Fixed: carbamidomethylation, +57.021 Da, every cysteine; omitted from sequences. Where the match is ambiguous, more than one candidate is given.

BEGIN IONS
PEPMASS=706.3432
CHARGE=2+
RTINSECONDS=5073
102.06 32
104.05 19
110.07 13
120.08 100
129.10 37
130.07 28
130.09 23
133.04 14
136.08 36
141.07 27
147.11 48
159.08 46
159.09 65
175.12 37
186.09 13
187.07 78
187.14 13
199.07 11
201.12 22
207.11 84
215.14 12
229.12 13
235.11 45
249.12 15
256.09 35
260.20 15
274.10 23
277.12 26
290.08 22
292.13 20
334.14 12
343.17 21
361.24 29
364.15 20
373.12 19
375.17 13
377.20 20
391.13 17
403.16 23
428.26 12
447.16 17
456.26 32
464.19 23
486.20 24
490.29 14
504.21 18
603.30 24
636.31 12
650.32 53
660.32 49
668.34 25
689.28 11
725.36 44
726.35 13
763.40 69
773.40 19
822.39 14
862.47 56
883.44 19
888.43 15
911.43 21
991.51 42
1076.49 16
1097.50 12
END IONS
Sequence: GESFEVLCETIK [0.99]
Error: +1.2 ppm | Bonds covered: 9 of 11 | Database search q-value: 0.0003 | Precursor neutral mass: 1410.672 Da | Order taken from the database: G1-E2, S3-F4
Ion assignments: y1 = 147.11 | y2 = 260.20 | y3 = 361.24 | y4 = 490.29 | y5 = 650.32 | y6 = 763.40 | y7 = 862.47 | y8 = 991.51 | b2 = 187.07 | y1-H2O = 129.10 | y1-NH3 = 130.09 | b3-H2O = 256.09 | b4-H2O = 403.16 | a2 = 159.08 | int. ESF = 364.15 | int. CET-H2O = 373.12 | int. CET = 391.13 | int. LCET = 504.21 | immonium E = 102.06 | immonium F = 120.08 | immonium C(cam) = 133.04

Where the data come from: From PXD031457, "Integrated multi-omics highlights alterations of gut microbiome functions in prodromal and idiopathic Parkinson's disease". Sample conditions: organism: human gut metagenome; material: feces. Enzyme used for proteolysis: trypsin. Run on Q Exactive HF.